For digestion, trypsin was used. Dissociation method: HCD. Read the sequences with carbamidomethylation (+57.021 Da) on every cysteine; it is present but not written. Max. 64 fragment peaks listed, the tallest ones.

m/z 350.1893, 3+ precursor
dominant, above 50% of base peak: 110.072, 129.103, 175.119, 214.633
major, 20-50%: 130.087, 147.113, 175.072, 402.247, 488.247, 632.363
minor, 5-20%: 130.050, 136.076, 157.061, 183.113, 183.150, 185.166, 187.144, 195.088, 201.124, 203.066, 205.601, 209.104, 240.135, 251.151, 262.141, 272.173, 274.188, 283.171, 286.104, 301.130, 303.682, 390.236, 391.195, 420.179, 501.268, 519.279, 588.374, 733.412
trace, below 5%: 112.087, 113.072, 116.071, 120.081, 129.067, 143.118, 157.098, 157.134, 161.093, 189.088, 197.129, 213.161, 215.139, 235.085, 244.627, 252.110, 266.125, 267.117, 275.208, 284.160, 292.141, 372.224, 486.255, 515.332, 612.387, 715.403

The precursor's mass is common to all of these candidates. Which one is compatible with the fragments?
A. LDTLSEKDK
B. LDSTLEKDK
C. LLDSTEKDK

The peptide is LDSTLEKDK (B).

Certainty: 98%
Fragment annotation: 129.103 -> y1-H2O, 632.363 -> y5, 147.113 -> y1, 130.087 -> y1-NH3, 519.279 -> y4, 501.268 -> y4-H2O, 262.141 -> y2, 733.412 -> y6, 390.236 -> y3, 201.124 -> a2, 372.224 -> y3-H2O, 715.403 -> y6-H2O